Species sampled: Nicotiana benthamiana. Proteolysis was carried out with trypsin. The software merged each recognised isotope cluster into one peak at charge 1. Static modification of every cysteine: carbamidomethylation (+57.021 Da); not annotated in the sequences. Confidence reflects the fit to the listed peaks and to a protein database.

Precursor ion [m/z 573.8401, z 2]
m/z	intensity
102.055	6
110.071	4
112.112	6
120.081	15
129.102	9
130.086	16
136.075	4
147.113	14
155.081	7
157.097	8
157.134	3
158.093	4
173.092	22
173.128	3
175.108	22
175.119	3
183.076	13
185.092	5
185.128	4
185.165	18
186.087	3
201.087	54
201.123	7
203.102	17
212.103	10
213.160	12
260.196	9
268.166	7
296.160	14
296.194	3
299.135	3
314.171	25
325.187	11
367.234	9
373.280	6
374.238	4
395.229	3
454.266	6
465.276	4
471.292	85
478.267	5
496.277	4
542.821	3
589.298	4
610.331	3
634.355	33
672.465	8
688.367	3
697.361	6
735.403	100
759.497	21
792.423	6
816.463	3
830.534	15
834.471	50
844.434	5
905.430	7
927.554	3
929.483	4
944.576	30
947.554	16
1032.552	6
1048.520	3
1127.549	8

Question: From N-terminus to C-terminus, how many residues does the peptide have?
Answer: Length: 11 residues.

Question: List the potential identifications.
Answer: TTNASSLVLIK (confidence 99%)

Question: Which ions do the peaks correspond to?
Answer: 129.102: y1-H2O, 130.086: y1-NH3, 147.113: y1, 175.108: a2, 185.092: b2-H2O, 203.102: b2, 260.196: y2, 299.135: b3-H2O, 373.280: y3, 672.465: y6, 759.497: y7, 830.534: y8, 927.554: y9-NH3, 944.576: y9

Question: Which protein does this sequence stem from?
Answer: Cinnamoyl-CoA reductase 2-like (LOC104231439, A0A1U7WZC0, Nicotiana sylvestris), residues 201 to 211; number of other genes with the same peptide: 1.

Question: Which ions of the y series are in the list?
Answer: y1, y2, y3, y6, y7, y8 and y9.